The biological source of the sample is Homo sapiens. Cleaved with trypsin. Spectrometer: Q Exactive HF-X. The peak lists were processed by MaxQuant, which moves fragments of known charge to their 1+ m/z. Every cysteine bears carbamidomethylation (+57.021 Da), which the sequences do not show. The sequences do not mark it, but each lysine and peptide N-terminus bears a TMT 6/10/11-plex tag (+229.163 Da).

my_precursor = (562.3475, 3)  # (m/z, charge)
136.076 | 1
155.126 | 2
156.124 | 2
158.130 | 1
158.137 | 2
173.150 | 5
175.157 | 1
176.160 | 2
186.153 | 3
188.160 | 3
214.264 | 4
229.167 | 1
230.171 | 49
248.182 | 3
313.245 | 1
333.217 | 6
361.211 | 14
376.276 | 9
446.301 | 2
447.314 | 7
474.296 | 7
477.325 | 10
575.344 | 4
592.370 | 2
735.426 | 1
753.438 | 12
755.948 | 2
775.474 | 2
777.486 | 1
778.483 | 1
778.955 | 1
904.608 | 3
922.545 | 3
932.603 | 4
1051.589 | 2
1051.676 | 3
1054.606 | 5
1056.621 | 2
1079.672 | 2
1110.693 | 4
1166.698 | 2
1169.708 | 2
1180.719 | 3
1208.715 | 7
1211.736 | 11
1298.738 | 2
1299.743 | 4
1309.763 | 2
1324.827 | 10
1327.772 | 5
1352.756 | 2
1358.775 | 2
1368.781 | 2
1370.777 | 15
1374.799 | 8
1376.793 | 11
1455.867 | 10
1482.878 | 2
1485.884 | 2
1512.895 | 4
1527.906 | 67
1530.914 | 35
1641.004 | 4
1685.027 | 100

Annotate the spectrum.
230.17 tag ion, 333.22 a1, 361.21 b1, 376.28 y1, 446.30 a2, 474.30 b2, 477.33 y2, 575.34 b3, 735.43 y4-H2O, 753.44 y4, 904.61 a4, 932.60 b4, 1051.68 a5, 1079.67 b5, 1110.69 y5, 1180.72 a6, 1208.72 b6, 1211.74 y6, 1309.76 b7, 1324.83 y7, 1685.03 precursor

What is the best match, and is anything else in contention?
#1 MLTKFETK [99%]

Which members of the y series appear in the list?
y1, y2, y4, y5, y6 and y7.

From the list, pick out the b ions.
b1, b2, b3, b4, b5, b6 and b7.